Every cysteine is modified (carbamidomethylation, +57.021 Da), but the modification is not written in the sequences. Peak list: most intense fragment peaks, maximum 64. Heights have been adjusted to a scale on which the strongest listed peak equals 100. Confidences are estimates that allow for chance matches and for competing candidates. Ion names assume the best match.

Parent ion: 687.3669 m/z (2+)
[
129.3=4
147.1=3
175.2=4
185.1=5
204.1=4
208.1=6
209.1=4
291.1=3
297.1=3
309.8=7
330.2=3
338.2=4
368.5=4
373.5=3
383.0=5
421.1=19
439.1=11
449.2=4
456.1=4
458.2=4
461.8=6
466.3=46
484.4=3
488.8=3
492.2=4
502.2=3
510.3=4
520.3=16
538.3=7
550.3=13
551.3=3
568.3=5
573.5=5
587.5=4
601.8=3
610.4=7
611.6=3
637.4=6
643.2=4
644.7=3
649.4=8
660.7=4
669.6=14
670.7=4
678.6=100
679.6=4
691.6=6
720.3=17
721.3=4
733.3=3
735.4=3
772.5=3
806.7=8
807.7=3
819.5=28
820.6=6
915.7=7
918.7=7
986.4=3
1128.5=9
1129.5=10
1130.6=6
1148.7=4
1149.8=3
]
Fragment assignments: 147.1 [y1], 204.1 [y2], 208.1 [b2-H2O], 291.1 [y3], 338.2 [b3-NH3], 439.1 [b4-NH3], 449.2 [y5], 456.1 [b4], 538.3 [b5-NH3], 550.3 [y6], 551.3 [y6+i], 637.4 [b6-NH3], 649.4 [y7], 678.6 [parent-H2O²⁺], 720.3 [y8], 721.3 [y8+i], 819.5 [y9], 820.6 [y9+i], 1148.7 [y12], 1149.8 [y12+i]
Call: QPETVVAVTGTSGK
Certainty: 99%
Not ruled out: nothing close
Molecular formula: C58H100N16O22
Calculated monoisotopic mass: 1372.7198 Da
Precursor mass error: -0.4 ppm
Bonds covered: 10 of 13
Protein match: UDP-N-acetylmuramoyl-L-alanyl-D-glutamate--2,6-diaminopimelate ligase (murE, A0AAX3WGY6)
Protein positions: 105-118
Protein's organism: Methylorubrum extorquens
Measured neutral mass: 1372.719 Da
Order not fixed by the main ion series: Q1-P2, E3-T4, G10-T11

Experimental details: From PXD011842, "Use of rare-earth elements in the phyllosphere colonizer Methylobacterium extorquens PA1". Material from Methylorubrum extorquens PA1 was analysed. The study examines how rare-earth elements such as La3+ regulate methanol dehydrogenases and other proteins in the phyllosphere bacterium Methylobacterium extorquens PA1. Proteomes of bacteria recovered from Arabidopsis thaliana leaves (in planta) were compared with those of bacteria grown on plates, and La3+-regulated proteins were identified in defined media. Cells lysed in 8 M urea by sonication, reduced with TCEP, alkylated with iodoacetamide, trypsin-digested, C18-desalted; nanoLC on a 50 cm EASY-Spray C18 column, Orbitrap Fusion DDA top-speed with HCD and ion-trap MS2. Sample conditions: strain: PA1; material: bacterial cells; setting: in planta (Arabidopsis thaliana phyllosphere). The proteins were cleaved with trypsin. Which instrument and fragmentation? Orbitrap Fusion and HCD. MS2 resolution: low (0.5 m/z tolerance).